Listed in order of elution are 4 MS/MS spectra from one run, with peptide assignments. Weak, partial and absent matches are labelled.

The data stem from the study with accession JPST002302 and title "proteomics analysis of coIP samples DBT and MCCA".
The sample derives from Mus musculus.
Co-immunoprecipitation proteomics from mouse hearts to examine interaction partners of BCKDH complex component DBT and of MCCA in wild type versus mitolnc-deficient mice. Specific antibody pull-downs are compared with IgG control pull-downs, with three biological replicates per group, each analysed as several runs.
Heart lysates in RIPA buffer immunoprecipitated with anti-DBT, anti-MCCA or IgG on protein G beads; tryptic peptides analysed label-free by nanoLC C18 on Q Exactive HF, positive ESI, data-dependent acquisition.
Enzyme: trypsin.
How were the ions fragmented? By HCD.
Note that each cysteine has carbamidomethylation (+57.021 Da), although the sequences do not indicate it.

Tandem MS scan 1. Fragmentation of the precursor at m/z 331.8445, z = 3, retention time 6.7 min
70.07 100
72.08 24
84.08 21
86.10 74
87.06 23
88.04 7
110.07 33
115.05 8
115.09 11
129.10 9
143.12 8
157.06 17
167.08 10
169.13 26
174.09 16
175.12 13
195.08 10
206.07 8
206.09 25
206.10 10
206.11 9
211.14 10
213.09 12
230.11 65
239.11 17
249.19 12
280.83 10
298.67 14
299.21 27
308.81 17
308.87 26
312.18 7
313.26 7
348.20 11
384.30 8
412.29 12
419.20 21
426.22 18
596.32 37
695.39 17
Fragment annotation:
y1	175.12
y2	312.18
y3	426.22
y5	596.32
y5²⁺	298.67
y6	695.39
y6²⁺	348.20
a1	87.06
a2	174.09
Imm-P	70.07
Imm-V	72.08
Imm-L/I	86.10
Imm-H	110.07
Call: NSPVGINHR [99%]
Modifications: none; Molecular formula: C41H68N16O13; Intensity explained: 48%; Protein match: Mitochondrial import inner membrane translocase subunit Tim17-A (Timm17a, Q9Z0V8); Residues whose order the peaks leave open: N1-P3, G5-I6

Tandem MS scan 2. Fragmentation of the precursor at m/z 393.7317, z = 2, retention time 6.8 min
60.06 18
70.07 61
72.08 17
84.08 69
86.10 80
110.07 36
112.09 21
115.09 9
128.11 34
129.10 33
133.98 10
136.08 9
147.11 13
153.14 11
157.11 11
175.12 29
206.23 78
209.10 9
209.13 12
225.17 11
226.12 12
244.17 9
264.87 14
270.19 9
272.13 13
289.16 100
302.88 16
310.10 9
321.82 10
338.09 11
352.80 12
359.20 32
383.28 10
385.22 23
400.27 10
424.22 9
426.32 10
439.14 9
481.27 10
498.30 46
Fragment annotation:
y1	175.12
y3	289.16
b2	270.19
b3	383.28
b4	498.30
y1-H2O	157.11
y3-NH3	272.13
b4-NH3	481.27
p-NH3²⁺	385.22
Imm-L/I	86.10
Imm-R-NH3	112.09
Call: LRLDGGR [60%] / something else [40%]

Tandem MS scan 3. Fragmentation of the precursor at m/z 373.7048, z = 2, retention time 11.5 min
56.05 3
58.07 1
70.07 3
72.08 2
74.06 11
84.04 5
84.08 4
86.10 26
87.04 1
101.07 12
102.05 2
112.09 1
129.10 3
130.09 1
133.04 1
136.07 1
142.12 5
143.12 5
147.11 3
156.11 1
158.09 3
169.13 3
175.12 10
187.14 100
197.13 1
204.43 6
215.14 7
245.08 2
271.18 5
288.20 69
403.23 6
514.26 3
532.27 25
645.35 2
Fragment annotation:
y1	147.11
y5	532.27
y6	645.35
b2	215.14
y1-H2O	129.10
y1-NH3	130.09
y5-H2O	514.26
b2-H2O	197.13
a1	74.06
a2	187.14
Imm-P	70.07
Imm-K-NH3	84.08
Imm-L/I	86.10
Call: TLSNSPK [35%] / something else [65%]

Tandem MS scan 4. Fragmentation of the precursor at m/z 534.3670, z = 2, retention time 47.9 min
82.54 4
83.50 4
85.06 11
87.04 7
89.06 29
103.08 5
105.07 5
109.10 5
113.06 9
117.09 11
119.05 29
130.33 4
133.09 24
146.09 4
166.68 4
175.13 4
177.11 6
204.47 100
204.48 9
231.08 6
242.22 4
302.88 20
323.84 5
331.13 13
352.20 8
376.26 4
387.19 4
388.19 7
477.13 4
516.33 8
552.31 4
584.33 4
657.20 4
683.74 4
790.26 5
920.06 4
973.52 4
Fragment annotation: none made
Call: no peptide assigned